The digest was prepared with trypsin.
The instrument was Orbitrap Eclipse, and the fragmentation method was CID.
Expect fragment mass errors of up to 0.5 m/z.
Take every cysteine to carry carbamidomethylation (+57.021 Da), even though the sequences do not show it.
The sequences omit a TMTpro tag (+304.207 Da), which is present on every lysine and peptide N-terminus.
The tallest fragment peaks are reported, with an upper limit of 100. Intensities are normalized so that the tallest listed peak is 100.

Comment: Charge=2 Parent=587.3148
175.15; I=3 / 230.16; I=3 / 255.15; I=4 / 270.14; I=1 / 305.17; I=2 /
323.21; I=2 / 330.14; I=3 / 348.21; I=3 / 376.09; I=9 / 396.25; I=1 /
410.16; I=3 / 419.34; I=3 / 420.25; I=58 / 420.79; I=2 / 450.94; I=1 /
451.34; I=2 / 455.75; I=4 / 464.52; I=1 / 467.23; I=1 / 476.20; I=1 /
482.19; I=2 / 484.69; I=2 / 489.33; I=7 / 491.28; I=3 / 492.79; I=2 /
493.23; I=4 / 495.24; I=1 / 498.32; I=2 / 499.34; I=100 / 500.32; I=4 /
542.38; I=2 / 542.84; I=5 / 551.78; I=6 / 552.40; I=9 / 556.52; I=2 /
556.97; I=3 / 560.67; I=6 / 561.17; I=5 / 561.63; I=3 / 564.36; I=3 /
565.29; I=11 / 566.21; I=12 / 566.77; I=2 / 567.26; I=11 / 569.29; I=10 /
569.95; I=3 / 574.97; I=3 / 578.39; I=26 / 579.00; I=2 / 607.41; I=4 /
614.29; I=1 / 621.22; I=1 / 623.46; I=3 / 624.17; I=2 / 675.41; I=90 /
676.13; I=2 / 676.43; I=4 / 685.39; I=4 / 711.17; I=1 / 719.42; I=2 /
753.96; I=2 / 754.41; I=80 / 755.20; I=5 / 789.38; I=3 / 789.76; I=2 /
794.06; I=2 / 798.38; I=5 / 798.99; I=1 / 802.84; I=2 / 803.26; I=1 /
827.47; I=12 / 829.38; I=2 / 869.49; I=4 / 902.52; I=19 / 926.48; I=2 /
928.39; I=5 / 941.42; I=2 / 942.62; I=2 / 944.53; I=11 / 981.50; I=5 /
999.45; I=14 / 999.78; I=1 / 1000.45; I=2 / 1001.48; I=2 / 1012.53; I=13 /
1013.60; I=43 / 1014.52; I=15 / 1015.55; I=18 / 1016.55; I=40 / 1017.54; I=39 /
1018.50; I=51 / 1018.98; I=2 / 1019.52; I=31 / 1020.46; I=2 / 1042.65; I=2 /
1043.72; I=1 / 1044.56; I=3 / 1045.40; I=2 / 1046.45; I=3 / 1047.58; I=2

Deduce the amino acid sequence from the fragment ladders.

With m/z 587.3148 and charge 2+, the precursor has a neutral mass of 1172.615 Da.

Here is the y series, read from the C-terminus and starting from water plus a proton (19.018):
y1 175.15: +156.13 = R
y ion 607.41: +432.26 = possibly K(+304.21)
y ion 754.41: +147.00 = F
Delta mass, final y ion to intact peptide (MH+): 419.21 = D with the terminal +304.21

Take a proton (1.007) as the start and read the b series from the N-terminus:
b1 420.25: +419.24 = D with the terminal +304.21
b ion 827.47: +407.22 = residues left unassigned
b ion 928.39: +100.92 = T
b ion 999.45: +71.06 = A
Final b -> MH+ less water: 156.16 = R

Given the precursor mass, the b ion at 827.47 and the y ion at 607.41 break bonds that are 260.25 apart: maybe E + M, or F + L/I, or L/I + M(+15.99), or P + Y; order not shown

Sequence with mass gaps: DF[260.25 Da]TAR.

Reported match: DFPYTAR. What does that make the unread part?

Gap 260.25 -> PY (260.116)
The whole peptide comes to 1172.615 Da, against 1172.615 measured.

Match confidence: 99%
Explained peaks: y1 175.15, y3-NH3 330.14, b1 420.25, y4-NH3 493.23, precursor-H2O^2 578.39, y5 607.41, y6 754.41, b4 827.47, b5 928.39, b6-H2O 981.50, b6 999.45